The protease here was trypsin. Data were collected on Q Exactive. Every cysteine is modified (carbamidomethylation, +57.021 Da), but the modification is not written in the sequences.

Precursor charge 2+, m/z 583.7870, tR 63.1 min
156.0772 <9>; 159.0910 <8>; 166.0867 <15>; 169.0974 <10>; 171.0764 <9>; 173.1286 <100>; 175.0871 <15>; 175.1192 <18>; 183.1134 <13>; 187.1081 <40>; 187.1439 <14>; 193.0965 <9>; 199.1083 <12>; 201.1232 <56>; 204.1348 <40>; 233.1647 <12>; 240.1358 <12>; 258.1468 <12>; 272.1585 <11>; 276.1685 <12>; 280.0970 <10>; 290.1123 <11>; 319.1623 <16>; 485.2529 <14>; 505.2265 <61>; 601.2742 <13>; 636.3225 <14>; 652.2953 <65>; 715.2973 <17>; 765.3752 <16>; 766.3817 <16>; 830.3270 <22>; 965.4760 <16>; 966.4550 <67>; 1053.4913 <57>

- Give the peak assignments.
  173.1286 → a2
183.1134 → b2-H2O
187.1081 → y2-NH3
201.1232 → b2
204.1348 → y2
240.1358 → b3-H2O
258.1468 → b3
319.1623 → y3
505.2265 → y5
652.2953 → y6
765.3752 → y7
966.4550 → y10
1053.4913 → y11

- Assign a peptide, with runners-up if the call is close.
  {"LSGSGLFGEDGK": "firm, 99%"}

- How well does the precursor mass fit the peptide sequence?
  From the calculated m/z, 583.7880, an error of -1.8 ppm follows.

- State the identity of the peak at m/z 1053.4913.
  That's y11 at m/z 1053.4913, in other words the last 11 residues (SGSGLFGEDGK), charge 1+.